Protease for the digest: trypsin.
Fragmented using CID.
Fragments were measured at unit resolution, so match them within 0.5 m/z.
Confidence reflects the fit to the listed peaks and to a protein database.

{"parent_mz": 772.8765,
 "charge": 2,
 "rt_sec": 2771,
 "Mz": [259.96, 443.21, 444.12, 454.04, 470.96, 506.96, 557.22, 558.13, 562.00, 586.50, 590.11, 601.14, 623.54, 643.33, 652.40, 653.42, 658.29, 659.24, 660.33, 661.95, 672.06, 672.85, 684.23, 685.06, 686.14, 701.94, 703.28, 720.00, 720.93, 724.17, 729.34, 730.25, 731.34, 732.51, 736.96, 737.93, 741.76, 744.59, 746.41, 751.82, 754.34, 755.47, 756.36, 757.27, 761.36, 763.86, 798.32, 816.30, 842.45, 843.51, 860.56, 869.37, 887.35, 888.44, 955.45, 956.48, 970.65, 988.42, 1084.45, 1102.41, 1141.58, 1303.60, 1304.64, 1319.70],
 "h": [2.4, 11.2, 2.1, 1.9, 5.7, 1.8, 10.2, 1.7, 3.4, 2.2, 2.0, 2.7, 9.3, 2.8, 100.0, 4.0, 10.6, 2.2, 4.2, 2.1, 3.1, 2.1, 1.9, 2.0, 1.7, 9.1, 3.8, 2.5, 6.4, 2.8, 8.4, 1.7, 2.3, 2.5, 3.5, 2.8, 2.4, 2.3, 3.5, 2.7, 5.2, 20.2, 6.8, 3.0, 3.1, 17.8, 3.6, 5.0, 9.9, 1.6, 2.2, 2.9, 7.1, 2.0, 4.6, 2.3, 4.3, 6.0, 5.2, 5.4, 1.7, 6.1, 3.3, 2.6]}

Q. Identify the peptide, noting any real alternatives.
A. GC[+57.0215]DASVLLATNPGGGR
ID confidence: 99%

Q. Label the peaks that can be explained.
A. 443.21 is y5 | 444.12 is y5+i | 557.22 is y6 | 558.13 is y6+i | 658.29 is y7 | 659.24 is y7+i | 703.28 is b7 | 729.34 is y8 | 730.25 is y8+i | 763.86 is p-H2O(2+) | 798.32 is b8-H2O | 816.30 is b8 | 842.45 is y9 | 843.51 is y9+i | 869.37 is b9-H2O | 887.35 is b9 | 888.44 is b9+i | 955.45 is y10 | 956.48 is y10+i | 988.42 is b10 | 1084.45 is b11-H2O | 1102.41 is b11

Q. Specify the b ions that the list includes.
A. b7, b8, b9, b10 and b11.

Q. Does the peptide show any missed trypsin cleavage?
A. No, none.

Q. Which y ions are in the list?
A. y5, y6, y7, y8, y9 and y10.

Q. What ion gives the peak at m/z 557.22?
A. mz=557.22; ion=y6; description=the last 6 residues (NPGGGR), charge 1+